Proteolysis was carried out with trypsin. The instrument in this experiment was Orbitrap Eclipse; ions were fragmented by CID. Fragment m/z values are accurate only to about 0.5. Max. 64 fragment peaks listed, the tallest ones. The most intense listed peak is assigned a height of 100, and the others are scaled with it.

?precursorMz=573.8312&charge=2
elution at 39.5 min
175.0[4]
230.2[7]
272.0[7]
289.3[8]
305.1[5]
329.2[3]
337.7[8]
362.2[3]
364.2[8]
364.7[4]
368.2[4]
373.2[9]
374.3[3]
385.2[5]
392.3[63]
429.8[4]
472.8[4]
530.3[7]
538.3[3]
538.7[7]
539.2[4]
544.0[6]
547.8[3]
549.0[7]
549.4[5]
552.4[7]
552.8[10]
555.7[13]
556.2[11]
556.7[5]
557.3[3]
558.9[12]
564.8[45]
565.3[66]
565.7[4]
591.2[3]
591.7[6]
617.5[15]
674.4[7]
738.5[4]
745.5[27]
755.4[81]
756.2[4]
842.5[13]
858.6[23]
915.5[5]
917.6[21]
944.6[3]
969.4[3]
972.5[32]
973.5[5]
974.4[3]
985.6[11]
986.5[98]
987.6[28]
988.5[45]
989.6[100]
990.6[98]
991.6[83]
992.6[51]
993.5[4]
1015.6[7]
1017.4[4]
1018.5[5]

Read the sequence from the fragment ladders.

The precursor appears at m/z 573.8312 with charge 2+; its neutral mass is 1145.648 Da.

y series, C-terminal end first, starting from the mass of water plus a proton (19.018):
y1 175.0: +156.0 = R
y2 289.3: +114.3 = N
y? 530.3: +241.0 = a gap that could be L/I + Q
y? 755.4: +225.1 = a gap that could be P + Q
From the last y ion to the intact peptide (MH+): 391.3 = S with the terminal +304.21

b fragments, read from the N-terminus, starting with one proton (1.007):
b1 392.3: +391.3 = S with the terminal +304.21
b3 617.5: +225.2 = a gap that could be P + Q
b4 674.4: +56.9 = G
b5 745.5: +71.1 = A
b6 858.6: +113.1 = L/I
b7 972.5: +113.9 = N
Step from the final b ion to the whole peptide (MH+ - H2O): 156.1 = R

Sequence with mass gaps: (+304.21)-S[225.2 Da]GALNR. I and L are not distinguished.

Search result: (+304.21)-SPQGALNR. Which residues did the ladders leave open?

225.2 Da is PQ, whose residues add up to 225.111.
Whole peptide: calculated 1145.648 Da, measured 1145.648.

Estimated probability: 99%
Fragment annotation: 175.0 = y1 | 289.3 = y2 | 530.3 = y5 | 755.4 = y7 | 392.3 = b1 | 617.5 = b3 | 674.4 = b4 | 745.5 = b5 | 858.6 = b6 | 972.5 = b7 | 385.2 = y3-17 | 738.5 = y7-17 | 364.2 = a1 | 944.6 = a7 | 565.3 = p-18^2+ | 756.2 = y7 13C | 973.5 = b7 13C